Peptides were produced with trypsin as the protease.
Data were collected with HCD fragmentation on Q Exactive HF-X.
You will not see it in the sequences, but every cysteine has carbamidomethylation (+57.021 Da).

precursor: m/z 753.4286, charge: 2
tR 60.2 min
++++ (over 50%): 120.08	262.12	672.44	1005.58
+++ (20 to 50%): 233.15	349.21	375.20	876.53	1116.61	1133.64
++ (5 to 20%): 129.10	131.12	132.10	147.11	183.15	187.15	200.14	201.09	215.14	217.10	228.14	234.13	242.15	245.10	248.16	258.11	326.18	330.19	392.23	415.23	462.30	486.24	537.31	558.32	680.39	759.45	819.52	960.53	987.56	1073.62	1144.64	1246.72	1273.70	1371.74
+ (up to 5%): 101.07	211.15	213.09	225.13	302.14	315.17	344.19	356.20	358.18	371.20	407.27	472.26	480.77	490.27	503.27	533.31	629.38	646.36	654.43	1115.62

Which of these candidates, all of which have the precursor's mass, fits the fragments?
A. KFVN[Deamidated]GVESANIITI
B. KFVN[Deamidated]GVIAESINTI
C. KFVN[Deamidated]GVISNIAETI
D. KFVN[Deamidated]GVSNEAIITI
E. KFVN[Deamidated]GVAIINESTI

Pick C, KFVN[Deamidated]GVISNIAETI.

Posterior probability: 0.95
Matched peaks: 120.08 -> Imm-F, 132.10 -> y1, 215.14 -> y2-H2O, 233.15 -> y2, 302.14 -> int(AET), 315.17 -> int(ISN), 344.19 -> y3-H2O, 371.20 -> int(VN[Deamidated]GV), 415.23 -> y4-H2O, 472.26 -> b4-H2O, 480.77 -> b9++, 490.27 -> b4, 537.31 -> b10++, 646.36 -> b6, 759.45 -> b7, 960.53 -> b9, 1073.62 -> b10, 1144.64 -> b11, 1273.70 -> b12